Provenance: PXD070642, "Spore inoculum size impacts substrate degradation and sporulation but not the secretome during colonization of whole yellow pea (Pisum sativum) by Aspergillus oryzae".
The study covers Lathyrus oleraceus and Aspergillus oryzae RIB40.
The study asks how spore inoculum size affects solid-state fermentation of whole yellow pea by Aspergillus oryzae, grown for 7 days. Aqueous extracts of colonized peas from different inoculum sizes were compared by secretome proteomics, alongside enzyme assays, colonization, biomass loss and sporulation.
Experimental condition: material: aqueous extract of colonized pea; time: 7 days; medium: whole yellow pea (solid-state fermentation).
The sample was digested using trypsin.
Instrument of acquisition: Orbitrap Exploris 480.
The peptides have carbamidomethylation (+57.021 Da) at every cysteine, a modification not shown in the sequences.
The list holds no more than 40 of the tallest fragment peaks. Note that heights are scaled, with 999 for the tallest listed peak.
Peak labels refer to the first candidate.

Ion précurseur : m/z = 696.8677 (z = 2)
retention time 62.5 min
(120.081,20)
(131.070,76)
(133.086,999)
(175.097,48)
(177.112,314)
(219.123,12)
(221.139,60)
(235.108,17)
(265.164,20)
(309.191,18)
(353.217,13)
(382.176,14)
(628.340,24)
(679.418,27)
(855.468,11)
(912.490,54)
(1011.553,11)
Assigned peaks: 628.340 y5 | 855.468 y8 | 912.490 y9 | 1011.553 y10 | 235.108 b2 | 382.176 b3 | 120.081 immonium F
Plausible peptides:
#1 SFFVGGAVPENLR | 0.90
Mods: none
Formula: C64H97N17O18
Calculated mass: 1391.7197 Da
Share of listed intensity explained: 9%
Protein match: Acid phosphatase (AO090011000300, Q2U0U6)
Taxon: Aspergillus oryzae
Precursor neutral mass: 1391.721 Da
Order not fixed by the main ion series: S1-F2, G6-V8, P9-R13